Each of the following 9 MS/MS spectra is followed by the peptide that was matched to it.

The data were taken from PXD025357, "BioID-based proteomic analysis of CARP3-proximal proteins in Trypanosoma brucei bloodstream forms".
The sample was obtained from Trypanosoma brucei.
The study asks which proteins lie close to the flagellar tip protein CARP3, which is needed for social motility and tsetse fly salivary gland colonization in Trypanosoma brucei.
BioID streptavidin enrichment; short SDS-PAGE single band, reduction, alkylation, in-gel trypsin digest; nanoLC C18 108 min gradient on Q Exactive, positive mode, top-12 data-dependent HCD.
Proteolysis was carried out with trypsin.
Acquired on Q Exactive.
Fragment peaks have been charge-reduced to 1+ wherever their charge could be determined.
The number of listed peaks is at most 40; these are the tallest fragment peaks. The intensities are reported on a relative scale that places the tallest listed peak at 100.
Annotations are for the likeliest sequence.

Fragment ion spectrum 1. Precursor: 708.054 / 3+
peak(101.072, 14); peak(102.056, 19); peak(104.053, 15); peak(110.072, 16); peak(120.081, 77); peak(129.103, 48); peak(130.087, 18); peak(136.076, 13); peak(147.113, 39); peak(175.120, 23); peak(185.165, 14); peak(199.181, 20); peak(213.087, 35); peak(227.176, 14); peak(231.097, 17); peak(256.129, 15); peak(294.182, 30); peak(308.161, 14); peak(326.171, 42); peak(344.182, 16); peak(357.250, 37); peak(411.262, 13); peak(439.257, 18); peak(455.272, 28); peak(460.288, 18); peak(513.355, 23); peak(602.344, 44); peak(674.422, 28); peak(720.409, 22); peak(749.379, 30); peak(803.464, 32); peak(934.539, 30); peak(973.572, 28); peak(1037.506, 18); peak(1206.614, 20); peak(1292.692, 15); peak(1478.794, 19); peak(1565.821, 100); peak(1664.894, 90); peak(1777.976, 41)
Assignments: 175.12 y1; 460.29 y4; 674.42 y6; 803.46 y7; 973.57 y9; 1206.61 b12; 102.06 imm E; 110.07 imm H
Putative IDs:
1. AEALLHGTNELGLETLSVVR (0.90)
Calculated mass: 2121.1430 Da
Explained intensity: 16%
Order not fixed by the main ion series: A1-L11, T15-L16, S17-V19
Likely interfering peptide: ETIIVSSVDDKTLAQNIFK (3+, m/z 707.72): 147.11 y1; 231.10 b2; 294.18 y2; 344.18 b3; 720.41 y6; 934.54 y8; 1292.69 y11; 1478.79 y13; 1565.82 y14; 1664.89 y15; 1777.98 y16

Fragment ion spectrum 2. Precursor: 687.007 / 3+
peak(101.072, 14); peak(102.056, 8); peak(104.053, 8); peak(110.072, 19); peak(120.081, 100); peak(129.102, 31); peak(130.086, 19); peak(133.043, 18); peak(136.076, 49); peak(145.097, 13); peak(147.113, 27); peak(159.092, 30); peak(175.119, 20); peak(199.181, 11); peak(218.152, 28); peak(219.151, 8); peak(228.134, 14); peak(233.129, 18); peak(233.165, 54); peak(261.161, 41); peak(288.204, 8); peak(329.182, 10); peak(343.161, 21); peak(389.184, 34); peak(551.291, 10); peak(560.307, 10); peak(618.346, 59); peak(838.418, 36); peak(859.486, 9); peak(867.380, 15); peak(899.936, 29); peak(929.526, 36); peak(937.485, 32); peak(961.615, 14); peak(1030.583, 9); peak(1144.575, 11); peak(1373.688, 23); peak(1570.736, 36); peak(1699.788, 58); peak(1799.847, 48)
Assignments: 147.11 y1; 218.15 y2; 1570.74 y14; 1699.79 y15; 899.94 y16²⁺; 261.16 b2; 129.10 y1-H2O; 130.09 y1-NH3; 329.18 y3-H2O; 233.17 a2; 102.06 imm E; 120.08 imm F; 133.04 imm C(cam); 136.08 imm Y
Putative IDs:
1. LFVEC(+57.02)LSGYKGETDIEAK (0.90)
Calculated mass: 2057.9980 Da
Explained intensity: 49%
Order not fixed by the main ion series: L1-F2, C5-E16

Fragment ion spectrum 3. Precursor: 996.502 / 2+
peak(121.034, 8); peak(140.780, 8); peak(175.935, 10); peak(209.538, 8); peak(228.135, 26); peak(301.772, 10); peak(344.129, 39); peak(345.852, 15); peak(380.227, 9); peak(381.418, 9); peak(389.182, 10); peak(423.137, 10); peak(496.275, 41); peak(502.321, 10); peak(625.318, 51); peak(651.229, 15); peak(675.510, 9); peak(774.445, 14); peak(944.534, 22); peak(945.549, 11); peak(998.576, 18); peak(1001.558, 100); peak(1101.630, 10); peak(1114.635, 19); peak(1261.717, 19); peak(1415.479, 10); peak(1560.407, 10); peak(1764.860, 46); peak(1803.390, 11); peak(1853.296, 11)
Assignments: 774.45 y7; 944.53 y9; 1001.56 y10; 1114.64 y11; 1261.72 y12; 1764.86 y16; 228.14 b2; 344.13 PMD internal; 651.23 PMDC(+57.02)F internal
Putative IDs:
1. LNPMDC(+57.02)FIGGLASQEVLK (0.90)
Calculated mass: 1990.9856 Da
Explained intensity: 51%
Order not fixed by the main ion series: L1-N2, P3-C6, G10-L11, A12-K18

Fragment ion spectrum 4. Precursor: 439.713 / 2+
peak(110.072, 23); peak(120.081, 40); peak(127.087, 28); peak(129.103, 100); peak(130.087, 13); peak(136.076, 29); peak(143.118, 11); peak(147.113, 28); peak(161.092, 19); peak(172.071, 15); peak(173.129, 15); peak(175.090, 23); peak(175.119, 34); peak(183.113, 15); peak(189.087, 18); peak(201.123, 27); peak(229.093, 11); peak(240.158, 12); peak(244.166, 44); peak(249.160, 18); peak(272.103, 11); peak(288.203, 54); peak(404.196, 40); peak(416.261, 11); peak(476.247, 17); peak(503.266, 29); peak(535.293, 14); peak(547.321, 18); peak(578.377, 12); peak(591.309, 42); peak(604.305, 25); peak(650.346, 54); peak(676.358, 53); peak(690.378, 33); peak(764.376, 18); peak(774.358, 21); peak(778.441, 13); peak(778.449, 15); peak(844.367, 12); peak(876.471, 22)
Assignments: 147.11 y1; 244.17 y2; 404.20 y3; 503.27 y4; 764.38 y7; 172.07 b2; 229.09 b3; 129.10 y1-H2O; 130.09 y1-NH3; 120.08 imm F
Putative IDs:
1. NGGFVC(+57.02)PK (0.99)
Calculated mass: 877.4116 Da
Explained intensity: 33%
Order not fixed by the main ion series: none

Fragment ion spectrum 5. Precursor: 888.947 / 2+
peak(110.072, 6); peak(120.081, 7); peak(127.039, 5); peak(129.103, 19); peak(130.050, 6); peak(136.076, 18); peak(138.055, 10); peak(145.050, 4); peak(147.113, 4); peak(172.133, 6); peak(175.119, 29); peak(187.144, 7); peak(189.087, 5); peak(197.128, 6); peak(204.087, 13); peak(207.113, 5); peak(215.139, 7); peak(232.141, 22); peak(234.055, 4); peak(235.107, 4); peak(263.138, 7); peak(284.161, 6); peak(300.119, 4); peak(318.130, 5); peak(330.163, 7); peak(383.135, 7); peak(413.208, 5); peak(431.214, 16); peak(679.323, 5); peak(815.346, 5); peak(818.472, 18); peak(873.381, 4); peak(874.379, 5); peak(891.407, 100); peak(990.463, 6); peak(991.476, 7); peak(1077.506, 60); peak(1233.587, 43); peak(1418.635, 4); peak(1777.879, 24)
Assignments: 147.11 y1; 679.32 y6; 891.41 y8; 990.46 y9; 1077.51 y10; 1233.59 y12; 215.14 b2; 431.21 b4; 129.10 y1-H2O; 873.38 y8-H2O; 874.38 y8-NH3; 197.13 b2-H2O; 284.16 b3-H2O; 413.21 b4-H2O; 187.14 a2; 189.09 TS internal; 300.12 TSE-H2O internal; 318.13 TSE internal
Putative IDs:
1. ITSELGVSVPDTNSTEK (0.99)
Calculated mass: 1775.8789 Da
Explained intensity: 58%
Order not fixed by the main ion series: I1-T2, S3-E4, G6-V7, P10-D11, T12-E16

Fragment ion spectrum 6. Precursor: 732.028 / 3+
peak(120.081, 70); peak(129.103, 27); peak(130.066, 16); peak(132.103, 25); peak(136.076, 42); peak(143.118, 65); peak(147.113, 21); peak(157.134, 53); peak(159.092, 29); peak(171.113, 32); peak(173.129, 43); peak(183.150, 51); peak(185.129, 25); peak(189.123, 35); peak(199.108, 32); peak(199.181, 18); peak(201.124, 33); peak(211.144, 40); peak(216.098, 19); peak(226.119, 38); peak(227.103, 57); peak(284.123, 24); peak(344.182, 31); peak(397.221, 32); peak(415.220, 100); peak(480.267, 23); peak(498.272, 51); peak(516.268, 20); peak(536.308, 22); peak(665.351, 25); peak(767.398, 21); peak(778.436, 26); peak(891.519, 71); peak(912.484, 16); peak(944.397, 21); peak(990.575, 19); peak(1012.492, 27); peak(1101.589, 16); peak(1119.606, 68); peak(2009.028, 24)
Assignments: 132.10 y1; 189.12 y2; 415.22 y4; 516.27 y5; 912.48 y8; 944.40 b8; 171.11 y2-H2O; 226.12 PGA internal; 284.12 PEG internal; 397.22 PLW internal; 498.27 PLWT internal; 120.08 imm F; 136.08 imm Y; 159.09 imm W
Putative IDs:
1. FDDKYSSTPGAIPLWTPEGI (0.90)
Calculated mass: 2193.0630 Da
Explained intensity: 38%
Order not fixed by the main ion series: F1-T8, P9-I12, P13-W15, P17-E18

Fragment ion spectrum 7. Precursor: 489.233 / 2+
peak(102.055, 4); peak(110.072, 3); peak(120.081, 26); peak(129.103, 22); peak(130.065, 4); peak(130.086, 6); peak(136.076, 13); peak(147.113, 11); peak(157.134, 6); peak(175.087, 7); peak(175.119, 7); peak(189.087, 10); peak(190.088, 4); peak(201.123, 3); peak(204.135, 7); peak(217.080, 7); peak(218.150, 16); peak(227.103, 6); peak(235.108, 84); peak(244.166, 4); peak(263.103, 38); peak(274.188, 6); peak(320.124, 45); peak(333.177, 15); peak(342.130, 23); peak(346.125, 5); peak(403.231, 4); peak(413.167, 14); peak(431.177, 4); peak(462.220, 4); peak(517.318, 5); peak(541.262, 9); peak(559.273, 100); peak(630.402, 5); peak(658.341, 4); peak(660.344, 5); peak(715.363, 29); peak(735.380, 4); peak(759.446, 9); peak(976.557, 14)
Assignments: 147.11 y1; 218.15 y2; 333.18 y3; 462.22 y4; 559.27 y5; 658.34 y6; 715.36 y7; 263.10 b2; 320.12 b3; 129.10 y1-H2O; 130.09 y1-NH3; 201.12 y2-NH3; 541.26 y5-H2O; 235.11 a2; 227.10 PE internal; 342.13 PED internal; 413.17 PEDA internal; 102.06 imm E; 120.08 imm F
Putative IDs:
1. DFGVPEDAK (0.99)
Calculated mass: 976.4502 Da
Explained intensity: 78%
Order not fixed by the main ion series: D1-F2

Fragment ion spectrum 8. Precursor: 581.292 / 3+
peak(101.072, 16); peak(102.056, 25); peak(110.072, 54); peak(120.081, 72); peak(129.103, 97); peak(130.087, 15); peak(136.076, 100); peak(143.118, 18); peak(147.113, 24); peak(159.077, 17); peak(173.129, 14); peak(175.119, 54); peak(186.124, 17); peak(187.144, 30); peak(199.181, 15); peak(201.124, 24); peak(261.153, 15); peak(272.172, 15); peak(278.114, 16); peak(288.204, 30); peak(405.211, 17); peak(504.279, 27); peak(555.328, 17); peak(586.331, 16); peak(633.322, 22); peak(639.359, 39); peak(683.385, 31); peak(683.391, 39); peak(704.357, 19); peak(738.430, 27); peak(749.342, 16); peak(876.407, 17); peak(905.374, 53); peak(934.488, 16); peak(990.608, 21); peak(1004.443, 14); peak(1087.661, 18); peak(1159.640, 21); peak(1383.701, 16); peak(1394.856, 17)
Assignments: 175.12 y1; 639.36 y5; 738.43 y6; 905.37 b7; 1004.44 b8; 102.06 imm E; 110.07 imm H; 120.08 imm F
Putative IDs:
1. REFNENDVVDVIHR (0.90)
Calculated mass: 1740.8543 Da
Explained intensity: 30%
Order not fixed by the main ion series: R1-D7, D10-H13

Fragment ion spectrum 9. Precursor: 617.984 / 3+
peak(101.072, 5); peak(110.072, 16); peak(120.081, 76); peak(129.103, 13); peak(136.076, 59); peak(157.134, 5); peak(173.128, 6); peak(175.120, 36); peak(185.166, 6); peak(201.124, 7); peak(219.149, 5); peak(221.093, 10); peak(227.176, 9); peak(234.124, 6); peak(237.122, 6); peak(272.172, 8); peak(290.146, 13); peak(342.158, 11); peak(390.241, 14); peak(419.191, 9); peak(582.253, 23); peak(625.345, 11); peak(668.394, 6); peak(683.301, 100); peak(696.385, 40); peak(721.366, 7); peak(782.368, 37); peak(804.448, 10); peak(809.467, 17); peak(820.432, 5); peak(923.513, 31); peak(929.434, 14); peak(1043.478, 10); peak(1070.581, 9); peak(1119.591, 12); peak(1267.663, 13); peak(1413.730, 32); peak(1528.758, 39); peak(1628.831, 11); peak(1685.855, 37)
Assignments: 175.12 y1; 290.15 y2; 419.19 y3; 582.25 y4; 683.30 y5; 782.37 y6; 929.43 y7; 1043.48 y8; 342.16 b3; 625.35 b6; 696.39 b7; 809.47 b8; 923.51 b9; 1070.58 b10; 173.13 VT-CO internal; 201.12 VT internal; 110.07 imm H; 120.08 imm F; 136.08 imm Y
Putative IDs:
1. FGHLGLAINFVTYEDR (0.99)
Calculated mass: 1850.9315 Da
Explained intensity: 67%
Order not fixed by the main ion series: F1-H3, L4-L6